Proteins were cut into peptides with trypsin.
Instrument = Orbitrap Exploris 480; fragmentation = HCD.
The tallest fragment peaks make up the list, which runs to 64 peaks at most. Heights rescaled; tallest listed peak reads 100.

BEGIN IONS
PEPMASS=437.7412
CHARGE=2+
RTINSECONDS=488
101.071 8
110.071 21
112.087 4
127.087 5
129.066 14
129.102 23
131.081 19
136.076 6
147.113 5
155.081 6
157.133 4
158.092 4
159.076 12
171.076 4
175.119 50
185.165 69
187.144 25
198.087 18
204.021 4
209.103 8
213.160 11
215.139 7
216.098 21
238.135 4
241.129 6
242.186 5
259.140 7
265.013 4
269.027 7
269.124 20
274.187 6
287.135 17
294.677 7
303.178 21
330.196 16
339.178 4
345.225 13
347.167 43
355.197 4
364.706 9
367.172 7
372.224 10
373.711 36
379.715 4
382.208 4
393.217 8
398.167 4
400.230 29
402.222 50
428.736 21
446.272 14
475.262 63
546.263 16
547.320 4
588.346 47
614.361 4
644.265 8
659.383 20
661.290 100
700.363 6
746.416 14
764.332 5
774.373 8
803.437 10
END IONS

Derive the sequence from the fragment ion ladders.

Converting the precursor at m/z 437.7412 (2+) to neutral mass gives 873.468 Da.

y-ion ladder, read starting at the C-terminus, from H2O plus a proton (19.018):
y1 175.119: +156.101 = R
y3 347.167: +172.048 = possibly D + G
y4 475.262: +128.095 = K
y5 588.346: +113.084 = L/I
y6 659.383: +71.037 = A
y7 746.416: +87.033 = S
y8 803.437: +57.021 = G
From the last y ion up to MH+: 71.04 = A

The b series goes from the N-terminus, and its starting value is a proton (1.007):
b(n) 129.066: +128.059 = possibly Q, or A + G
b(n) 216.098: +87.032 = S
b(n) 287.135: +71.037 = A
b(n) 700.363: +413.228 = residues left unassigned
Subtracting water and the last b ion from MH+: 156.10 = R

Putting the steps together: AGSALK[172.048 Da]R. This is not a full sequence. L stands for leucine or isoleucine, which have the same mass.

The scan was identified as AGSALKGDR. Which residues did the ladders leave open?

GD weighs 172.048, for the gap of 172.048.
The whole peptide comes to 873.467 Da, against 873.468 measured.

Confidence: almost certain, 99%
Ions assigned: 475.262 -> y4 | 175.119 -> y1 | 402.222 -> y8^2 | 588.346 -> y5 | 347.167 -> y3 | 373.711 -> y7^2 | 216.098 -> b3 | 428.736 -> precursor-18^2 | 659.383 -> y6 | 269.124 -> b4-18 | 131.081 -> SA-28 internal | 198.087 -> b3-18 | 287.135 -> b4 | 330.196 -> y6^2 | 129.066 -> b2 | 746.416 -> y7 | 159.076 -> SA internal | 803.437 -> y8 | 364.706 -> y7-18^2 | 393.217 -> y8-18^2 | 101.071 -> a2 | 294.677 -> y5^2 | 259.140 -> a4 | 700.363 -> b8 | 242.186 -> LK internal | 382.208 -> b5-18 | 158.092 -> y1-17 | 112.087 -> R-17 immonium | 238.135 -> y4^2